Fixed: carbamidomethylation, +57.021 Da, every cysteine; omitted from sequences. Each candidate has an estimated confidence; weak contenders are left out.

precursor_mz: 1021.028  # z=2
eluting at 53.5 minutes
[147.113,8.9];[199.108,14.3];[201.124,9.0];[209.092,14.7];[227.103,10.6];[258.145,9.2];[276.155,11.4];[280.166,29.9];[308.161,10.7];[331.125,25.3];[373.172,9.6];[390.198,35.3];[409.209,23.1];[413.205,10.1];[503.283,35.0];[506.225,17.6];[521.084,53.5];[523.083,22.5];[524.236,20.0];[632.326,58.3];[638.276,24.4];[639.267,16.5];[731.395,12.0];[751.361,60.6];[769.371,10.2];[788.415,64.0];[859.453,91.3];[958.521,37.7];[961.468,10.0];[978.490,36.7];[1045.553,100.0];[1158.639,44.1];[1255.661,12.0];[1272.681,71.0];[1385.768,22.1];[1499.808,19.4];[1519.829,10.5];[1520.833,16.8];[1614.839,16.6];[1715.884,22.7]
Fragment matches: {"147.113": "y1", "199.108": "a2", "201.124": "internal-VT", "209.092": "b2-H2O", "227.103": "b2", "258.145": "y2-H2O", "276.155": "y2", "308.161": "b3-H2O", "331.125": "internal-TDN", "373.172": "y3-NH3", "390.198": "y3", "409.209": "b4-H2O", "413.205": "internal-PVTD", "503.283": "y4", "524.236": "b5-H2O", "632.326": "y5", "638.276": "b6-H2O", "639.267": "b6-NH3", "731.395": "y6", "751.361": "b7-H2O", "769.371": "b7", "788.415": "y7", "859.453": "y8", "958.521": "y9", "978.490": "b9-H2O", "1045.553": "y10", "1158.639": "y11", "1255.661": "y12-NH3", "1272.681": "y12", "1385.768": "y13", "1499.808": "y14", "1614.839": "y15", "1715.884": "y16"}
Proposed sequence: EPVTDNLNLSVAGVELNEK
Probability correct: 99%
Mods: none; Calculated mass: 2040.0375 Da; Matched intensity: 86%; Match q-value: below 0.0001; From protein: Glutathione reductase (gorA, A0A6L9JL96); Species: Photorhabdus laumondii

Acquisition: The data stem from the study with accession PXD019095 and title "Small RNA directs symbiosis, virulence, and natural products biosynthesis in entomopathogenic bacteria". Species of origin: Photorhabdus laumondii. Peptides were produced with trypsin as the protease. MS instrument: Q Exactive.